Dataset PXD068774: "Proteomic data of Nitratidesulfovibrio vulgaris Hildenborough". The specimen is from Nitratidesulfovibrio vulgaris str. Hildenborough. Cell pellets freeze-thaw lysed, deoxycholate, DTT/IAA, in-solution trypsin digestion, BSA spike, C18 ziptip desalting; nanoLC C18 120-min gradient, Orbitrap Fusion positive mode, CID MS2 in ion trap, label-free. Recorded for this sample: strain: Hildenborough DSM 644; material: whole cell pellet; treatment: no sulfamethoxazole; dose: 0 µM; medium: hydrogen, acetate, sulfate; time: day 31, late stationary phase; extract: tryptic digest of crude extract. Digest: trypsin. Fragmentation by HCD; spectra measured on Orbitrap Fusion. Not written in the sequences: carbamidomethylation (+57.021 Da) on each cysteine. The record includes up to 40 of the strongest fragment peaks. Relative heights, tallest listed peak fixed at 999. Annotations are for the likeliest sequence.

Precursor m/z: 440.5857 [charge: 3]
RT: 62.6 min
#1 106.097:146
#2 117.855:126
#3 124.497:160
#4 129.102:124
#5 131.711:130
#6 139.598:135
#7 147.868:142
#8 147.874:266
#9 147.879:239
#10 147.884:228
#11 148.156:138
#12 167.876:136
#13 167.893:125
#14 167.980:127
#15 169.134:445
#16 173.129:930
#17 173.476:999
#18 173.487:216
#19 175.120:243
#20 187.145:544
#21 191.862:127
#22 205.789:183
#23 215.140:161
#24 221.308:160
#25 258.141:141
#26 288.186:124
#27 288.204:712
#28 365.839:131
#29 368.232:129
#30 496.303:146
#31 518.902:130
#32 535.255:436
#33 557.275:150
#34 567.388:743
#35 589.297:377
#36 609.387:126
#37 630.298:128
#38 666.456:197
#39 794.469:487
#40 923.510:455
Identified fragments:
y1: 175.120
y4: 496.303
y5: 609.387
y7: 794.469
y8: 923.510
a2: 173.129
Sequence: TVPVENALHIAR
Confidence: 0.90
Close rivals: none close
Modifications: none
Error: -0.4 ppm
Share of listed intensity explained: 22%
Bonds covered: 5 of 11
Measured neutral mass: 1318.735 Da